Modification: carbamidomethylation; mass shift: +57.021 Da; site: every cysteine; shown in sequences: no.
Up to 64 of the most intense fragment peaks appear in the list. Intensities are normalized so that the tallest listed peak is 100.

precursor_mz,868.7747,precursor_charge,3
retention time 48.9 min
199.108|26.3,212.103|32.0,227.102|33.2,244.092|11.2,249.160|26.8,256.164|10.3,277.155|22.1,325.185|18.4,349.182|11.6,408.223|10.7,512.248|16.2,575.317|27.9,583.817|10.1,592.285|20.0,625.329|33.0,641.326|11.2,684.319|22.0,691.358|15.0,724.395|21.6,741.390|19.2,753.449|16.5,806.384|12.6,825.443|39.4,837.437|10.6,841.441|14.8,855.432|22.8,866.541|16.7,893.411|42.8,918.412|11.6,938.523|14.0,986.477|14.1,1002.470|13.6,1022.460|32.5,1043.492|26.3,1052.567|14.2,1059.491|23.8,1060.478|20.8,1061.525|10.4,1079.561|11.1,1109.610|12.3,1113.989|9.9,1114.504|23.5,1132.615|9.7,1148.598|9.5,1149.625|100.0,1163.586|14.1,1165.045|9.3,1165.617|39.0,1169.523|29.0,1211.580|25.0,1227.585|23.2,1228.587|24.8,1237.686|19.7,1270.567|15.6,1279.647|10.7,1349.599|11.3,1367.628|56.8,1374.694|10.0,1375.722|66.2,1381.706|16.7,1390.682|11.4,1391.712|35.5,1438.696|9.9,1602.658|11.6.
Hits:
* KDLPSVLLGGEQPTFESDVMQASR: 90%
Monoisotopic mass: 2603.2901 Da | Mass error: +4.7 ppm | Share of listed intensity explained: 28% | Bonds covered: 11 of 23 | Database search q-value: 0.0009 | Protein's organism: Pseudoramibacter alactolyticus | Measured neutral mass: 2603.302 Da
Assigned peaks:
199.108|26.3 "unknown",212.103|32.0 "unknown",227.102|33.2 "b2-NH3",244.092|11.2 "int. GGE",249.160|26.8 "unknown",256.164|10.3 "unknown",277.155|22.1 "unknown",325.185|18.4 "unknown",349.182|11.6 "unknown",408.223|10.7 "unknown",512.248|16.2 "unknown",575.317|27.9 "unknown",583.817|10.1 "unknown",592.285|20.0 "y5",625.329|33.0 "unknown",641.326|11.2 "unknown",684.319|22.0 "y12²⁺",691.358|15.0 "y6",724.395|21.6 "unknown",741.390|19.2 "unknown",753.449|16.5 "b7",806.384|12.6 "y7",825.443|39.4 "unknown",837.437|10.6 "unknown",841.441|14.8 "unknown",855.432|22.8 "unknown",866.541|16.7 "b8",893.411|42.8 "y8",918.412|11.6 "unknown",938.523|14.0 "unknown",986.477|14.1 "unknown",1002.470|13.6 "unknown",1022.460|32.5 "y9",1043.492|26.3 "unknown",1052.567|14.2 "unknown",1059.491|23.8 "unknown",1060.478|20.8 "unknown",1061.525|10.4 "unknown",1079.561|11.1 "unknown",1109.610|12.3 "b11",1113.989|9.9 "unknown",1114.504|23.5 "unknown",1132.615|9.7 "unknown",1148.598|9.5 "unknown",1149.625|100.0 "unknown",1163.586|14.1 "b22-NH3²⁺",1165.045|9.3 "unknown",1165.617|39.0 "unknown",1169.523|29.0 "y10",1211.580|25.0 "unknown",1227.585|23.2 "unknown",1228.587|24.8 "unknown",1237.686|19.7 "b12",1270.567|15.6 "y11",1279.647|10.7 "unknown",1349.599|11.3 "y12-H2O",1367.628|56.8 "y12",1374.694|10.0 "unknown",1375.722|66.2 "unknown",1381.706|16.7 "unknown",1390.682|11.4 "unknown",1391.712|35.5 "unknown",1438.696|9.9 "unknown",1602.658|11.6 "unknown".

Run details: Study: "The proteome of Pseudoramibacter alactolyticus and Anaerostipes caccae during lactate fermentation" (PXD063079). The study covers Anaerostipes caccae and Pseudoramibacter alactolyticus. Sample conditions: material: cells; time: mid-exponential phase. Cleaved with trypsin. Spectra were acquired by HCD fragmentation; the instrument was Q Exactive.